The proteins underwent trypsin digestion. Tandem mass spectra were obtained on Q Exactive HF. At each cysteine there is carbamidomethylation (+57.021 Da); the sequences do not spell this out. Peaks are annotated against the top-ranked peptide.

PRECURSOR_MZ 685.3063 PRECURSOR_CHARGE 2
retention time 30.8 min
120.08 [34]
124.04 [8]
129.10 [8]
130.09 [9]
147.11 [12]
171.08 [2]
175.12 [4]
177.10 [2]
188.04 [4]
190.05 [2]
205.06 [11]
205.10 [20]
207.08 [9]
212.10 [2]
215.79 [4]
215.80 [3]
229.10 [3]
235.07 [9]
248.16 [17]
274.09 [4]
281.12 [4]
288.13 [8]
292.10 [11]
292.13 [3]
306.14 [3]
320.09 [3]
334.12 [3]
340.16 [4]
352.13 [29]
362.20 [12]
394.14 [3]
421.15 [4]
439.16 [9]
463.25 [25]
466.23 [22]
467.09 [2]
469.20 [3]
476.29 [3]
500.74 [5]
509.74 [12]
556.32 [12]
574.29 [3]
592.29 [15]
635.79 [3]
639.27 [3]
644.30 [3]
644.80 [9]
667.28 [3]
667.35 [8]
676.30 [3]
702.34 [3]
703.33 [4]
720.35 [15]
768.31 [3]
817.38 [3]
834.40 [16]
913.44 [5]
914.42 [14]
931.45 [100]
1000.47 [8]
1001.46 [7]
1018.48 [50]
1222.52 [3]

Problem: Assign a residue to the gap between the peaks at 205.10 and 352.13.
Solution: Spacing 147.03 -> methionine (M) with oxidation, residue mass 147.04.

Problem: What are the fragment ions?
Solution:
mz,ion
931.45,y(8)
1018.48,y(9)
120.08,imm. F
352.13,b(3)
463.25,y(4)
466.23,y(8)²⁺
205.10,b(2)
248.16,y(2)
834.40,y(7)
592.29,y(5)
720.35,y(6)
914.42,y(8)-NH3
362.20,y(3)
147.11,y(1)
509.74,y(9)²⁺
205.06,int GM[Oxidation]
292.10,int GM[Oxidation]S
207.08,int M[Oxidation]S-CO
235.07,int M[Oxidation]S
439.16,b(4)
130.09,y(1)-NH3
1000.47,y(9)-H2O
288.13,b(3)-CH4SO
129.10,y(1)-H2O
1001.46,y(9)-NH3
500.74,y(9)-H2O²⁺
913.44,y(8)-H2O
274.09,int GM[Oxidation]S-H2O
703.33,y(6)-NH3
340.16,int PNQ
421.15,b(4)-H2O
469.20,int PNQE
702.34,y(6)-H2O
334.12,b(3)-H2O
574.29,y(5)-H2O
817.38,y(7)-NH3
676.30,prec-H2O²⁺
177.10,a(2)
212.10,int PN

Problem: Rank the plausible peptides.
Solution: FGM[Oxidation]SPNQETNTK, probability 99%

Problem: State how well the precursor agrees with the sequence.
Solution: A theoretical m/z of 685.3063 puts the error at 0.0 ppm.

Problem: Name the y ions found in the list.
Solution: y1, y2, y3, y4, y5, y6, y7, y8 and y9.

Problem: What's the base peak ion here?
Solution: The peak at m/z 931.45 is the ion y(8), which here means the last 8 residues (PNQETNTK), charge 1+.